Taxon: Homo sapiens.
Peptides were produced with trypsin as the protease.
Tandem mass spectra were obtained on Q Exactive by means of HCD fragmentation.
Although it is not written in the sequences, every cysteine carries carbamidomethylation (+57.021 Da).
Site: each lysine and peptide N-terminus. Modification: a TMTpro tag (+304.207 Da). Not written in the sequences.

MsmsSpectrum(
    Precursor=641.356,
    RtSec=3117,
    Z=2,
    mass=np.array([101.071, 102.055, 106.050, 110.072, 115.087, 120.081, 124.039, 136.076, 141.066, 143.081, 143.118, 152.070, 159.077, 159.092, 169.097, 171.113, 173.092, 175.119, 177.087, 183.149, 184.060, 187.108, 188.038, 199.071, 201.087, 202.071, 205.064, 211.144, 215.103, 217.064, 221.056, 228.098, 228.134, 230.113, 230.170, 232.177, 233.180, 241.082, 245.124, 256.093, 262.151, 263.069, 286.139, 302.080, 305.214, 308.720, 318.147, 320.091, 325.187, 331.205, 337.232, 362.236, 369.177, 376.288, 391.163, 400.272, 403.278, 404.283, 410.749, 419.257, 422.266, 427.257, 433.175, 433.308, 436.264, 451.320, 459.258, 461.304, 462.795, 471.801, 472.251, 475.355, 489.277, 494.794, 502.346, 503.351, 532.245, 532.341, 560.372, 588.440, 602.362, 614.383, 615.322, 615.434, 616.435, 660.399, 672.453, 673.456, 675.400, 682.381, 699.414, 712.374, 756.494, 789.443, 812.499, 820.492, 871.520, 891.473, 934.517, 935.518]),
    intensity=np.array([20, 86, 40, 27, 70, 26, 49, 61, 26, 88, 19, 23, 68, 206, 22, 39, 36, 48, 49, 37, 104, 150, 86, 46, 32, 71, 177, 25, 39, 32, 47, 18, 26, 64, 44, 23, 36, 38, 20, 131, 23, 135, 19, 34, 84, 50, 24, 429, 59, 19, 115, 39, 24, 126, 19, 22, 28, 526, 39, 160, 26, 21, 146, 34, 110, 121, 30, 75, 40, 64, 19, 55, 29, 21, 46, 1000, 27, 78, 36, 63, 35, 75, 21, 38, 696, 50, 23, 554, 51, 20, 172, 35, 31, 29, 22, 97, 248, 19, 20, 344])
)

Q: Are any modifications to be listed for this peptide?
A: Yes, as follows: oxidation on M5.

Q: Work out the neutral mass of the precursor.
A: M = (m/z − 1.00728) × 2 = 1280.697 Da.

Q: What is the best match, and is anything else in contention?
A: VVIGM[+15.9949]DVAAS - almost certain

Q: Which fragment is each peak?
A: 503.35 -> b2+, 616.44 -> b3+, 673.46 -> b4+, 404.28 -> b1+, 320.09 -> int(GM[+15.9949]D), 935.52 -> b6+, 871.52 -> b6-CH4SO+, 205.06 -> int(GM[+15.9949]), 187.11 -> int(DV-CO), 433.18 -> int(IGM[+15.9949]D), 263.07 -> int(M[+15.9949]D), 376.29 -> a1+, 820.49 -> b5+, 143.08 -> int(AA), 305.21 -> tag ion, 115.09 -> int(AA-CO), 159.08 -> y2-H2O+, 230.11 -> y3-H2O+, 588.44 -> a3+, 475.36 -> a2+, 177.09 -> y2+, 106.05 -> y1+, 215.10 -> int(DV), 171.11 -> int(IG), 756.49 -> b5-CH4SO+, 318.15 -> int(IGM[+15.9949]), 286.14 -> int(DVA), 143.12 -> int(IG-CO)

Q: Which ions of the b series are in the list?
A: b1, b2, b3, b4, b5 and b6.